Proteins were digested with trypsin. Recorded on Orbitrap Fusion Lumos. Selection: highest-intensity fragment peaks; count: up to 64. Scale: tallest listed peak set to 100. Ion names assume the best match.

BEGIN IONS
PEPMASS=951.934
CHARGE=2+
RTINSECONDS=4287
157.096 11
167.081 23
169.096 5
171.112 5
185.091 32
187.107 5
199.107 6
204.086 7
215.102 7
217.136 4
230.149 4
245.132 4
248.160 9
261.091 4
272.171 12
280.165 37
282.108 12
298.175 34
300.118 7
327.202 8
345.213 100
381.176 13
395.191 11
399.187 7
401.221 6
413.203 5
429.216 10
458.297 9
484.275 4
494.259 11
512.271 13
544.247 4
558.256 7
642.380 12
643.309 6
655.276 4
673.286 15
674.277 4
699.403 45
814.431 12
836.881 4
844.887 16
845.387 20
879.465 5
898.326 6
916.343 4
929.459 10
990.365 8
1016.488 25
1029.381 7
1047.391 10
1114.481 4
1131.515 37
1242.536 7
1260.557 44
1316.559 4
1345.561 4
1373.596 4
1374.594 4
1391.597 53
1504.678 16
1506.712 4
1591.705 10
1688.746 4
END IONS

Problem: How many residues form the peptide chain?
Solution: The peptide has 18 residues.

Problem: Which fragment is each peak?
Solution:
y2	248.160
y3	345.213
y4	458.297
y6	642.380
y7	699.403
y8	814.431
y9	929.459
y10	1016.488
y11	1131.515
y12	1260.557
y13	1391.597
y14	1504.678
y15	1591.705
y16^2	844.887
b2	215.102
b4	399.187
b5	512.271
b6	643.309
y2-H2O	230.149
y3-H2O	327.202
y11-NH3	1114.481
y12-H2O	1242.536
y13-H2O	1373.596
b4-H2O	381.176
b5-H2O	494.259
a2	187.107
a5	484.275
internal PS-CO	157.096
internal PS-H2O	167.081
internal PT-CO	171.112
internal PS	185.091
internal PT	199.107
internal LM-CO	217.136
internal LM	245.132
internal ME	261.091
internal PSL-H2O	280.165
internal DPS-H2O	282.108
internal PSL	298.175
internal DPS	300.118
internal DPSL	413.203
internal PSLM	429.216
internal PSLME	558.256
internal PSLMED	673.286
y16^2 M+1	845.387
y13-H2O M+1	1374.594

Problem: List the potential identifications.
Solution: VDPSLMEDSDDGPSLPTK [high]

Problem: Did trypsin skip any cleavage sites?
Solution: None present.